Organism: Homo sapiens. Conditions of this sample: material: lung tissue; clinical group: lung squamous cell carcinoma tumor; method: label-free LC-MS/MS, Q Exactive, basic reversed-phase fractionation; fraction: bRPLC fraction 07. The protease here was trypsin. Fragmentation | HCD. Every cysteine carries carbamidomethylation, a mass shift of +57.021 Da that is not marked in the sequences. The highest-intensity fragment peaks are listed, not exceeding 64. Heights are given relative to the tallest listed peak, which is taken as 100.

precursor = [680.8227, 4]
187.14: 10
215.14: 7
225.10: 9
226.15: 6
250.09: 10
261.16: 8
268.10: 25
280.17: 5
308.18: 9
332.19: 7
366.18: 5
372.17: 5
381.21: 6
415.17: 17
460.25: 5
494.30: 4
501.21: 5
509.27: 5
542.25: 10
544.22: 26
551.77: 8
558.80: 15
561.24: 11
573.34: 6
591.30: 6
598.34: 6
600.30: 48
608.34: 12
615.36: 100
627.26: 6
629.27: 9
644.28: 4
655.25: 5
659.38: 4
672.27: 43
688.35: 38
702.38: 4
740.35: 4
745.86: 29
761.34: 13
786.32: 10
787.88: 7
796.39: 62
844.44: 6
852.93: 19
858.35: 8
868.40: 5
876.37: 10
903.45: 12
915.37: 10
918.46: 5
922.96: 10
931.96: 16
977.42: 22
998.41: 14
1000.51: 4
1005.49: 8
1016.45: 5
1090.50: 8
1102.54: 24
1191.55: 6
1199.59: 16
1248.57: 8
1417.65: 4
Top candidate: [+43.0058]-SHFEQWGTLTDCVVMRDPNTKR, probability 99%
Molecular formula: C115H178N36O37S2; Intensity explained: 62%; Order not fixed by the main ion series: S1-H2, M15-D17, P18-R22
Peak identities: y5 = 615.36; y13++ = 796.39; b5 = 672.27; y11++ = 688.35; y12++ = 745.86; b4 = 544.22; b2 = 268.10; y14++ = 852.93; b3 = 415.17; y16++ = 931.96; y9++ = 558.80; b8-H2O = 998.41; y10++ = 608.34; y15++ = 903.45; int TL-CO = 187.14; b7 = 915.37; y16-H2O++ = 922.96; b2-H2O = 250.09; y5++ = 308.18; b6 = 858.35; y13-NH3++ = 787.88; int TL = 215.14; y5-NH3 = 598.34; b5-NH3 = 655.25; y8++ = 509.27; int QWG = 372.17; int EQWG = 501.21; a5 = 644.28